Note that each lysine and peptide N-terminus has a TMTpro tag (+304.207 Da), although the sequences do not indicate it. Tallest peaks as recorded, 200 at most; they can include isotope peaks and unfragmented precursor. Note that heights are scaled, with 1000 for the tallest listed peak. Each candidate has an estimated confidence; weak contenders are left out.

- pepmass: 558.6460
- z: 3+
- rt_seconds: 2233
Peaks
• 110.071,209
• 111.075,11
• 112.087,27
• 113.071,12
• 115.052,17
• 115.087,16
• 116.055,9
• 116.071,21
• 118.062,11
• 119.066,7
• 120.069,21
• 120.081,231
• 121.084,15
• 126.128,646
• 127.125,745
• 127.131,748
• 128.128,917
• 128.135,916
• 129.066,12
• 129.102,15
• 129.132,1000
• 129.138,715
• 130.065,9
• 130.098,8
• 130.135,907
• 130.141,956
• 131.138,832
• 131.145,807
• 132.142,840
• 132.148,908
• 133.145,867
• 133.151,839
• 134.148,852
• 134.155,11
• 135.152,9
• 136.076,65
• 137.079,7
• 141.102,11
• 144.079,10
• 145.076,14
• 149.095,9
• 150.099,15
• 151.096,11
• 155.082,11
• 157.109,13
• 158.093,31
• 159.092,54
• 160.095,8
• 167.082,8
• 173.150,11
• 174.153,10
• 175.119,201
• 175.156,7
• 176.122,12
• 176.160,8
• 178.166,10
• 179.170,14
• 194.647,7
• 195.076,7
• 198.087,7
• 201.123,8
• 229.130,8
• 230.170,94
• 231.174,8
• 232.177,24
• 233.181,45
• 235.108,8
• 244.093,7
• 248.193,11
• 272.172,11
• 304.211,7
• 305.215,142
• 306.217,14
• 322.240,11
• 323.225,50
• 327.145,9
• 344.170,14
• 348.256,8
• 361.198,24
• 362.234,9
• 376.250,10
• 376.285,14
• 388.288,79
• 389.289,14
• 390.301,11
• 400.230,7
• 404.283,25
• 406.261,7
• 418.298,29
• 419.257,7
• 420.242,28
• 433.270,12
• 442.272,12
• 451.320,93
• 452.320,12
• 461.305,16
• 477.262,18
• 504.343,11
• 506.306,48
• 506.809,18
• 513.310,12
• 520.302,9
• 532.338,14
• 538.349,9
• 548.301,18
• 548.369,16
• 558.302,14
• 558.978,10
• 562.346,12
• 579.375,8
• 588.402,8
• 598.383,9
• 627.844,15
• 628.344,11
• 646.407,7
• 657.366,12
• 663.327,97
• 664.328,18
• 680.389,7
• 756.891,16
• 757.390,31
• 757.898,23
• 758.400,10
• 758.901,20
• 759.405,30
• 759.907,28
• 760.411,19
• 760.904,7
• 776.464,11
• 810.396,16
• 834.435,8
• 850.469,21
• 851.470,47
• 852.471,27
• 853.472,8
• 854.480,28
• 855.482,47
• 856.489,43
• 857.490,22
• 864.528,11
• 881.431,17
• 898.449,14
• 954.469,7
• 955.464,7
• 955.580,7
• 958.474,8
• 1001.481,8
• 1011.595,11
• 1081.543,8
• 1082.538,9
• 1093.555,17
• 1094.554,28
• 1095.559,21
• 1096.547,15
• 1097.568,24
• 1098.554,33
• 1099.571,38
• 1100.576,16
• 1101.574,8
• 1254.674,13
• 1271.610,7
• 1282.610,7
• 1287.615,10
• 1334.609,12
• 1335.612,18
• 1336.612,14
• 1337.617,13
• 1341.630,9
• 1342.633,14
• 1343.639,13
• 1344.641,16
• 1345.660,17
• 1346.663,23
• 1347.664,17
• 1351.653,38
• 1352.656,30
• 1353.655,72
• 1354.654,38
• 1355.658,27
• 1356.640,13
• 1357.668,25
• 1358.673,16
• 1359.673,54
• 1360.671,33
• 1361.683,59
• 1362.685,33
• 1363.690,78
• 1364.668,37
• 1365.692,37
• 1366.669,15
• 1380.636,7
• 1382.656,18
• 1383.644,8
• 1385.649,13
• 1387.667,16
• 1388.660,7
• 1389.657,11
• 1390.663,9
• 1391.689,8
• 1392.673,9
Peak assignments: 112.087 Imm-R-NH3; 120.081 Imm-F; 121.084 Imm-F isotope; 126.128 tag reporter; 127.125 tag reporter; 127.131 tag reporter; 128.128 tag reporter; 128.135 tag reporter; 129.132 tag reporter; 129.138 tag reporter; 130.135 tag reporter; 130.141 tag reporter; 131.138 tag reporter; 131.145 tag reporter; 132.142 tag reporter; 132.148 tag reporter; 133.145 tag reporter; 133.151 tag reporter; 134.148 tag reporter; 134.155 tag reporter; 135.152 tag reporter; 157.109 y1-H2O; 158.093 y1-NH3; 159.092 Imm-W; 160.095 Imm-W isotope; 175.119 y1; 176.122 y1 isotope; 244.093 GAD internal; 305.215 cleaved tag; 306.217 cleaved tag isotope; 344.170 y2-NH3; 361.198 y2; 420.242 b1; 477.262 b2; 506.306 y5^2; 506.809 y5^2 isotope; 520.302 a3; 548.301 b3; 627.844 y8^2; 628.344 y8^2 isotope; 657.366 b7^2; 663.327 b4; 664.328 b4 isotope; 776.464 y3-NH3; 810.396 b5; 864.528 y4; 881.431 b6; 1011.595 y5; 1254.674 y8
Best match: DGADFAKWR
Est. probability: 0.99
Mods: only the fixed ones | Theoretical neutral mass: 1672.9182 Da | Order taken from the database: none

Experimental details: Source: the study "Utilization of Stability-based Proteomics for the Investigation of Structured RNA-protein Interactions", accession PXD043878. This sample is of Homo sapiens origin. Sample details: strain: LNCaP; material: nuclear lysate. The proteins underwent trypsin digestion. Mass spectrometer Orbitrap Exploris 480, fragmentation HCD.